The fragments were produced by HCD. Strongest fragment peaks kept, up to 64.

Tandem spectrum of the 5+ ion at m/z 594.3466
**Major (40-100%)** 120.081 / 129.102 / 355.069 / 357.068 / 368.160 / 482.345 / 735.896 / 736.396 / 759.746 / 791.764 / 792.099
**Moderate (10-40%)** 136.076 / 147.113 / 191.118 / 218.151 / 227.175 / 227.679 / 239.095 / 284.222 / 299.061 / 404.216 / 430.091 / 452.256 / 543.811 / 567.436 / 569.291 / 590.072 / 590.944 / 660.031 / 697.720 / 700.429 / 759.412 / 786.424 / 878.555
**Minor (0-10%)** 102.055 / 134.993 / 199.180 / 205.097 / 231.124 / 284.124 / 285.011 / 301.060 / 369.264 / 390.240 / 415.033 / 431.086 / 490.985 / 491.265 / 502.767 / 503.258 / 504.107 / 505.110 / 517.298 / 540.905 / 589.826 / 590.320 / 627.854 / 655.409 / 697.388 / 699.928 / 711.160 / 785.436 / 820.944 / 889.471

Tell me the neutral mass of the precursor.
2966.697 Da, i.e. (m/z − 1.00728) × 5.

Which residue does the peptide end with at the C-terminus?
K, that is, lysine.

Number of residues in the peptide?
The peptide has 28 residues.

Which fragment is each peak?
| m/z | ion |
|---|---|
| 792.099 | y23(3+) isotope |
| 482.345 | b4 |
| 129.102 | y1-18 |
| 791.764 | y23(3+) |
| 736.396 | y14(2+) isotope |
| 759.746 | y22(3+) isotope |
| 120.081 | b2-17(2+) |
| 735.896 | y14(2+) |
| 590.944 | precursor-17(5+) |
| 147.113 | y1 |
| 759.412 | y22(3+) |
| 136.076 | Imm-Y |
| 218.151 | y2 |
| 569.291 | y5 |
| 878.555 | b8 |
| 697.388 | y6 |
| 699.928 | b13(2+) |
| 627.854 | y12(2+) |
| 369.264 | b3 |
| 889.471 | y17(2+) |
| 820.944 | y16(2+) |
| 655.409 | b12-18(2+) |
| 284.124 | int(PGE) |
| 102.055 | Imm-E |
| 785.436 | y15(2+) |

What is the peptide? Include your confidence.
* VRLLLPGELAKHAVSEGTKAVTKYTSAK, probability 99%

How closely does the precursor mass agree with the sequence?
m/z (calc) = 594.3456; error = +1.7 ppm.

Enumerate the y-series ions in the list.
y1, y2, y5, y6, y12, y14, y15, y16, y17, y22 and y23.

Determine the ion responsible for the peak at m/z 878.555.
The ion observed at m/z 878.555 is b8. It represents the first 8 residues (VRLLLPGE), charge 1+.

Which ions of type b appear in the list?
b3, b4, b8 and b13.